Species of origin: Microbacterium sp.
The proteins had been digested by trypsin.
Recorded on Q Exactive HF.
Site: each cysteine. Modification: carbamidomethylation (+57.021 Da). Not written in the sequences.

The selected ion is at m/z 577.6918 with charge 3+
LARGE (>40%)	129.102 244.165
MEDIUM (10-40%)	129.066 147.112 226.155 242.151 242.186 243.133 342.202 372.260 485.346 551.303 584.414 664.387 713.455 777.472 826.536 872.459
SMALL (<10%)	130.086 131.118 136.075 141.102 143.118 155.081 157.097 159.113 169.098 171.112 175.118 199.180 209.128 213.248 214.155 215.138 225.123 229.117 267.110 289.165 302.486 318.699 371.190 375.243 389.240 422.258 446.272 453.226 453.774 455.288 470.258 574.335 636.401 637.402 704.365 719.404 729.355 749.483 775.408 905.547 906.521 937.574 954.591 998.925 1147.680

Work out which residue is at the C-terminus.
Lysine, symbol K.

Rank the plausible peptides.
{"KRHEILQLEVLKPK": "high, 99%"}

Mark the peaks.
147.112 -> y1 +K; 244.165 -> y2 +P; 372.260 -> y3 +K; 485.346 -> y4 +L; 584.414 -> y5 +V; 713.455 -> y6 +E; 826.536 -> y7 +L; 954.591 -> y8 +Q; 422.258 -> b3 +KRH; 551.303 -> b4 +E; 664.387 -> b5 +I; 777.472 -> b6 +L; 389.240 -> b6++; 574.335 -> b9++ +QLE; 129.102 -> y1-H2O; 130.086 -> y1-NH3; 226.155 -> y2-H2O; 937.574 -> y8-NH3; 342.202 -> int(LEV); 371.190 -> int(QLE); 455.288 -> int(LEVL); 470.258 -> int(QLEV)

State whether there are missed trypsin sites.
No cut occurred after K1 and R2, so the count is 2.

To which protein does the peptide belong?
Fe-S cluster assembly ATPase SufC (sufC, A0ACD4BAN6, Microbacterium maritypicum), residues 154 to 167.

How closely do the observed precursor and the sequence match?
From the calculated m/z, 577.6928, an error of -1.8 ppm follows.

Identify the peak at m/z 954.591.
What appears at m/z 954.591 is y8, namely the last 8 residues (QLEVLKPK), charge 1+.